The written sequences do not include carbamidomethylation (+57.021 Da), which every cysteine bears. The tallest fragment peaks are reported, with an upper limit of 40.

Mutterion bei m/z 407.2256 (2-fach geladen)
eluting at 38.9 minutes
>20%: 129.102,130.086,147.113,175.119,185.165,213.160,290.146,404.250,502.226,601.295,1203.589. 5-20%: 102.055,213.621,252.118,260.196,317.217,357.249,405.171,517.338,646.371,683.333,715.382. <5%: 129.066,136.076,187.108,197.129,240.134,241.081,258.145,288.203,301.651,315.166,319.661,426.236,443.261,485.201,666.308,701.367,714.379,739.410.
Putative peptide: VLVPDDR
P(correct): 0.99
Formula: C35H60N10O12
Theoretical neutral mass: 812.4392 Da
Precursor error: -3.2 ppm
Intensity explained: 55%
Order not shown by the fragments: none
Annotated peaks: 175.12 -> y1 +R, 290.15 -> y2 +D, 405.17 -> y3 +D, 502.23 -> y4 +P, 601.30 -> y5 +V, 714.38 -> y6 +L, 213.16 -> b2 +VL, 485.20 -> y4-NH3, 185.17 -> a2, 197.13 -> internal VP

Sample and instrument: The sample under study is from Drosophila melanogaster. Recorded for this sample: strain: w1118; material: sperm from seminal vesicles; time: 7 days old; medium: cornmeal medium. The protein sample was treated with trypsin for digestion. Measured on Q Exactive.